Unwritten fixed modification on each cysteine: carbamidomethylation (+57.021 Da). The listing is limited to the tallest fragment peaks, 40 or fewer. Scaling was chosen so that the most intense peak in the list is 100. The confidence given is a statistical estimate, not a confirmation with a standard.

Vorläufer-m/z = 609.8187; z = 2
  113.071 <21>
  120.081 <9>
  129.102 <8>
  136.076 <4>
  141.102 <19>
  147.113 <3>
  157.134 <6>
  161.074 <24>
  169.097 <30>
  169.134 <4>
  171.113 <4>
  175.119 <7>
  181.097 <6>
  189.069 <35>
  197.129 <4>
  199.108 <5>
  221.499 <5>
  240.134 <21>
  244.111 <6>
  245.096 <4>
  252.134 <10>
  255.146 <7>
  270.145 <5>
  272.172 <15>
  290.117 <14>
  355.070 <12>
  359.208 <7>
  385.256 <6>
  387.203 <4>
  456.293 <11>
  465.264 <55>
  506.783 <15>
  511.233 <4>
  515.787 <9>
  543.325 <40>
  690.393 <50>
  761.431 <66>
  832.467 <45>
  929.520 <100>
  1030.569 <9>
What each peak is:
175.119 y1 +R
272.172 y2 +P
385.256 y3 +L
456.293 y4 +A
543.325 y5 +S
690.393 y6 +F
761.431 y7 +A
832.467 y8 +A
929.520 y9 +P
465.264 y9 2+
1030.569 y10 +T
515.787 y10 2+
189.069 b2 +GM
290.117 b3 +T
255.146 y2-NH3
506.783 y10-H2O 2+
511.233 b6-H2O
161.074 a2
141.102 internal-PA-CO
169.097 internal-PA
171.113 internal-TP-CO
181.097 internal-TP-H2O
199.108 internal-TP
240.134 internal-PAA
252.134 internal-TPA-H2O
270.145 internal-TPA
387.203 internal-PAAF
120.081 immonium F
Proposed sequence: GMTPAAFSALPR
Conf.: 0.99
Mods: none
Theoretical neutral mass: 1217.6227 Da
Error: +0.1 ppm
Organism: Homo sapiens
Order not shown by the fragments: G1-M2

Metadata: Organism(s): Homo sapiens. Conditions of this sample: material: kidney tissue; method: LC-MS/MS, Q Exactive HF. Frag. method: HCD.